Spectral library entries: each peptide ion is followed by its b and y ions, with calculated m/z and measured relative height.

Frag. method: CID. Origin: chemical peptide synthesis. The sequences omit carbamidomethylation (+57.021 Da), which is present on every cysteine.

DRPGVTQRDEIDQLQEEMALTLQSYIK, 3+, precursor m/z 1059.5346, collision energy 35
455.746=10 <b8++>;
510.292=7 <y4+>;
513.260=21 <b9++>;
525.278=2 <b5+>;
577.781=7 <b10++>;
626.326=2 <b6+>;
634.323=40 <b11++>;
638.351=5 <y5+>;
691.837=100 <b12++>;
751.435=5 <y6+>;
754.384=5 <b7+>;
755.866=5 <b13++>;
812.408=10 <b14++>;
852.483=14 <y7+>;
876.437=14 <b15++>;
897.969=2 <y15++>;
910.485=2 <b8+>;
940.958=12 <b16++>;
955.482=2 <y16++>;
965.567=10 <y8+>;
1005.480=33 <b17++>;
1025.512=7 <b9+>;
1036.604=10 <y9+>;
1071.000=17 <b18++>;
1106.519=38 <b19++>;
1154.555=7 <b10+>;
1163.061=36 <b20++>;
1167.644=10 <y10+>;
1213.584=21 <b21++>;
1267.639=5 <b11+>;
1270.126=29 <b22++>;
1296.687=12 <y11+>;
1326.663=5 <y22++>;
1334.156=12 <b23++>;
1376.197=2 <y23++>;
1377.672=14 <b24++>;
1382.666=10 <b12+>;
1404.708=7 <y24++>;
1425.729=5 <y12+>;
1453.234=38 <y25++>;
1459.203=52 <b25++>;
1515.745=36 <b26++>;
1553.788=5 <y13+>;
1794.931=29 <y15+>

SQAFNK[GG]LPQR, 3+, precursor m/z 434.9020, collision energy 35
175.119=3 <y1+>;
200.619=6 <y3++>;
216.098=11 <b2+>;
257.161=2 <y4++>;
287.135=7 <b3+>;
303.178=1 <y2+>;
378.230=7 <y5++>;
395.696=6 <b6++>;
400.230=100 <y3+>;
452.238=39 <b7++>;
500.764=1 <b8++>;
508.785=8 <y7++>;
513.314=7 <y4+>;
544.304=29 <y8++>;
548.246=9 <b5+>;
564.793=2 <b9++>;
608.333=3 <y9++>;
755.452=1 <y5+>;
790.384=2 <b6+>;
903.468=1 <b7+>

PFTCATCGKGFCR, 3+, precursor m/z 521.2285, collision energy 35
175.119=5 <y1+>;
245.128=9 <b2+>;
270.123=1 <y4++>;
335.150=2 <y2+>;
346.176=6 <b3+>;
362.682=2 <y6++>;
442.697=5 <y7++>;
482.218=5 <y3+>;
493.221=33 <y8++>;
506.207=15 <b4+>;
512.223=73 <b9++>;
528.739=5 <y9++>;
539.240=11 <y4+>;
540.734=6 <b10++>;
577.244=1 <b5+>;
608.755=19 <y10++>;
614.268=2 <b11++>;
659.279=100 <y11++>;
667.334=2 <y5+>;
678.292=2 <b6+>;
694.283=3 <b12++>;
724.356=8 <y6+>;
732.813=34 <y12++>;
838.322=2 <b7+>;
884.387=2 <y7+>;
895.344=4 <b8+>

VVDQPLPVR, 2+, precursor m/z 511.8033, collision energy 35
175.119=2 <y1+>;
199.144=20 <b2+>;
291.192=2 <y5++>;
314.171=8 <b3+>;
355.221=2 <y6++>;
371.240=28 <y3+>;
412.735=14 <y7++>;
442.230=32 <b4+>;
462.269=3 <y8++>;
484.324=5 <y4+>;
539.282=2 <b5+>;
581.377=100 <y5+>;
652.366=12 <b6+>;
709.436=10 <y6+>;
824.462=49 <y7+>;
848.488=3 <b8+>;
923.531=1 <y8+>

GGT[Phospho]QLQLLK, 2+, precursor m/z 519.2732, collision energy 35
147.113=5 <y1+>;
260.197=47 <y2+>;
296.064=9 <b3+>;
307.715=2 <y5++>;
371.745=2 <y6++>;
373.281=99 <y3+>;
462.252=64 <y7++>;
490.762=8 <y8++>;
501.340=92 <y4+>;
537.207=21 <b5+>;
614.424=47 <y5+>;
665.265=32 <b6+>;
742.482=20 <y6+>;
778.349=18 <b7+>;
891.434=100 <b8+>

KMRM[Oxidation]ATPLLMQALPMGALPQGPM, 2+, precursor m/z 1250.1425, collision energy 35
529.244=69 <y5+>;
642.328=10 <y6+>;
945.501=7 <b8+>;
986.024=10 <b18++>;
998.480=100 <y10+>;
1058.585=10 <b9+>;
1098.580=14 <b20++>;
1111.564=17 <y11+>;
1127.091=24 <b21++>;
1175.617=7 <b22++>;
1182.601=3 <y12+>;
1186.095=10 <y22++>;
1189.625=10 <b10+>;
1310.660=3 <y13+>;
1317.684=7 <b11+>;
1388.721=10 <b12+>;
1441.700=3 <y14+>;
1501.805=90 <b13+>;
1729.898=7 <b15+>;
1764.921=10 <y17+>;
1857.957=7 <b17+>;
1971.041=55 <b18+>

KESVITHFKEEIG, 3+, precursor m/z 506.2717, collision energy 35
189.123=10 <y2+>;
258.145=3 <b2+>;
398.222=17 <b7++>;
430.219=63 <y7++>;
444.245=7 <b4+>;
480.743=23 <y8++>;
535.803=20 <b9++>;
537.285=10 <y9++>;
557.329=13 <b5+>;
575.304=20 <y5+>;
586.819=7 <y10++>;
600.325=20 <b10++>;
630.335=57 <y11++>;
658.377=27 <b6+>;
664.846=50 <b11++>;
694.856=100 <y12++>;
721.388=30 <b12++>;
722.372=73 <y6+>;
795.436=3 <b7+>;
859.431=13 <y7+>;
942.504=7 <b8+>;
960.479=7 <y8+>

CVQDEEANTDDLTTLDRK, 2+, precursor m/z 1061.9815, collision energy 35
303.214=14 <y2+>;
388.165=10 <b3+>;
418.241=12 <y3+>;
503.192=19 <b4+>;
531.325=12 <y4+>;
538.783=1 <y9++>;
589.307=3 <y10++>;
632.234=34 <b5+>;
681.847=10 <y12++>;
733.420=30 <y6+>;
761.277=17 <b6+>;
810.889=43 <y14++>;
832.314=19 <b7+>;
846.504=100 <y7+>;
868.403=5 <y15++>;
932.432=14 <y16++>;
946.357=8 <b8+>;
961.531=77 <y8+>;
981.966=4 <y17++>;
1047.405=9 <b9+>;
1076.558=15 <y9+>;
1162.432=18 <b10+>;
1177.606=27 <y10+>;
1277.459=22 <b11+>;
1291.649=35 <y11+>;
1362.686=47 <y12+>;
1390.543=4 <b12+>;
1491.590=22 <b13+>;
1592.638=2 <b14+>;
1620.771=20 <y14+>;
1705.722=3 <b15+>;
1735.798=6 <y15+>;
1820.749=12 <b16+>;
1863.857=3 <y16+>;
1976.850=2 <b17+>

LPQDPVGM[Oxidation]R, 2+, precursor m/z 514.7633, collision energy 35
175.119=2 <y1+>;
211.144=4 <b2+>;
288.152=4 <y5++>;
322.154=6 <y2+>;
339.203=2 <b3+>;
379.176=6 <y3+>;
409.695=5 <y7++>;
454.230=26 <b4+>;
458.221=100 <y8++>;
551.282=3 <b5+>;
575.297=36 <y5+>;
650.351=5 <b6+>;
690.324=14 <y6+>;
707.372=3 <b7+>;
818.383=15 <y7+>;
915.435=2 <y8+>

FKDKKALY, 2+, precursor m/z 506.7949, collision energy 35
182.081=13 <y1+>;
276.171=19 <b2+>;
295.165=6 <y2+>;
359.716=2 <b6++>;
391.198=15 <b3+>;
416.258=100 <b7++>;
433.261=24 <y7++>;
494.297=12 <y4+>;
519.293=5 <b4+>;
622.392=20 <y5+>;
647.388=9 <b5+>;
718.425=9 <b6+>;
737.419=66 <y6+>;
831.509=21 <b7+>;
865.514=2 <y7+>

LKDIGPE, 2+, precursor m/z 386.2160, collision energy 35
148.060=7 <y1+>;
242.186=25 <b2+>;
245.113=40 <y2+>;
302.135=100 <y3+>;
312.689=10 <b6++>;
329.674=1 <y6++>;
357.213=10 <b3+>;
415.219=4 <y4+>;
470.297=70 <b4+>;
527.319=27 <b5+>;
530.246=33 <y5+>;
624.372=9 <b6+>;
658.341=56 <y6+>